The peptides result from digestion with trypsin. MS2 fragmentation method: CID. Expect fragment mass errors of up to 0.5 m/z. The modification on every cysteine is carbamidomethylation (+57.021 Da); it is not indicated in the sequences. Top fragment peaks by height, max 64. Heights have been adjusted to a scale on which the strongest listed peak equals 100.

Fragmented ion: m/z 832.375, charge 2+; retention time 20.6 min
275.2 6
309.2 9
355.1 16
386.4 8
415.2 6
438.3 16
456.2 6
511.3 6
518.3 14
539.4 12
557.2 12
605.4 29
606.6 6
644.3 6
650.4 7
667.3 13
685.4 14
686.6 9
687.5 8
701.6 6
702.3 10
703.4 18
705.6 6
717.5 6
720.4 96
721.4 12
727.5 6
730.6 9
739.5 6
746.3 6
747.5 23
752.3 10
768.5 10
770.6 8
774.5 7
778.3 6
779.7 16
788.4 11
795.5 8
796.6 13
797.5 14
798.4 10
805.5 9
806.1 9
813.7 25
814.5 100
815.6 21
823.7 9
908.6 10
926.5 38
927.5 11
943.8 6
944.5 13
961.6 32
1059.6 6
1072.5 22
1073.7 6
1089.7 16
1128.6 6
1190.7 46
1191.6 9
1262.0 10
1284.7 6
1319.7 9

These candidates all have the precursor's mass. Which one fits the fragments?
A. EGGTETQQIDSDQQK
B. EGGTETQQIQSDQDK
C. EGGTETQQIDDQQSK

Answer: A (EGGTETQQIDSDQQK).

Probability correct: 0.99
Interpreted peaks: 814.5 b8-NH3+; 720.4 y6+; 1190.7 y10+; 926.5 b9-H2O+; 961.6 y8+; 605.4 y5+; 815.6 b8-NH3+ isotope; 703.4 b7+; 1089.7 y9+; 685.4 b7-H2O+; 518.3 y4+; 944.5 b9+; 721.4 y6+ isotope; 730.6 y13-H2O++; 1319.7 y11+; 823.7 parent-H2O++; 1191.6 y10+ isotope; 386.4 y3-NH3+; 1128.6 b11-H2O+; 1059.6 b10+; 606.6 y5+ isotope; 275.2 y2+; 739.5 y13++; 456.2 b5-H2O+